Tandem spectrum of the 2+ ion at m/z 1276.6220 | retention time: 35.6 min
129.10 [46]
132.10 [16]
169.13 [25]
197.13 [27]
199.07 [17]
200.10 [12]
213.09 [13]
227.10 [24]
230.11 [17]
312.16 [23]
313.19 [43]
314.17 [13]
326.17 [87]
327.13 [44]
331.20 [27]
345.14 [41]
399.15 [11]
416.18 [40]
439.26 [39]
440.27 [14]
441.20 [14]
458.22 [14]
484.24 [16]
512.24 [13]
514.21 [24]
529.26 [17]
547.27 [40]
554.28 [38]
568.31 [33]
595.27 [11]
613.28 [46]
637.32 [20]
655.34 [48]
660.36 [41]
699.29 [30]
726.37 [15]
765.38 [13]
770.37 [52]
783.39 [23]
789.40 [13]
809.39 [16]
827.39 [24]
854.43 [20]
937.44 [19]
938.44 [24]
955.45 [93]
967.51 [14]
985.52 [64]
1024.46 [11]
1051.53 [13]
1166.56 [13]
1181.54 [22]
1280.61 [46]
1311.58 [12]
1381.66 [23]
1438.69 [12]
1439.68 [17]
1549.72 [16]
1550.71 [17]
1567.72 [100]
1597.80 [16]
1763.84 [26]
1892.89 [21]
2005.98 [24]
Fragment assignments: 132.10 -> y1; 169.13 -> internal PV-CO; 197.13 -> internal PV; 200.10 -> internal QA; 213.09 -> internal PD; 227.10 -> internal PE; 230.11 -> internal TQ; 312.16 -> internal PDV; 313.19 -> y3-H2O; 314.17 -> y3-NH3; 326.17 -> internal PEV; 327.13 -> internal N[Deamidated]TQ-H2O; 331.20 -> y3; 345.14 -> internal N[Deamidated]TQ; 416.18 -> internal N[Deamidated]TQA; 439.26 -> internal PVEL; 458.22 -> internal LN[Deamidated]TQ; 484.24 -> internal PEVTG; 514.21 -> internal PDVSN[Deamidated]; 529.26 -> y5-H2O; 547.27 -> y5; 554.28 -> internal PVELN[Deamidated]; 568.31 -> b6; 613.28 -> internal PEVTGE; 655.34 -> b7; 660.36 -> y6; 770.37 -> b8; 789.40 -> y7; 827.39 -> b9; 937.44 -> b10-H2O; 938.44 -> b19-NH3^2+; 955.45 -> b10; 967.51 -> y9-H2O; 985.52 -> y9; 1166.56 -> b23-H2O^2+; 1181.54 -> b12; 1280.61 -> b13; 1381.66 -> b14; 1438.69 -> b15; 1549.72 -> b16-H2O; 1550.71 -> b16-NH3; 1567.72 -> b16; 1597.80 -> y15; 1763.84 -> b18; 1892.89 -> b19; 2005.98 -> b20
Sequence: GAKPDVSN[Deamidated]GQPEVTGEPVELN[Deamidated]TQAL
Certainty: 0.98
Chemical formula: C108H174N28O43
Monoisotopic mass: 2551.2290 Da
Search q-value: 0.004
From protein: Lens fiber major intrinsic protein (MIP, P30301)
Species: Homo sapiens
Neutral mass: 2551.229 Da
Stretches of unproven order: G1-V6, P11-E12, P17-V18, N21-T22, Q23-A24

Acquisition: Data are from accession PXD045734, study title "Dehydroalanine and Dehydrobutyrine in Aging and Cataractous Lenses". The sample was taken from Homo sapiens. Conditions of this sample: material: lens fiber cells; extract: urea-insoluble fraction. For digestion, trypsin was used. Acquired on Q Exactive with HCD.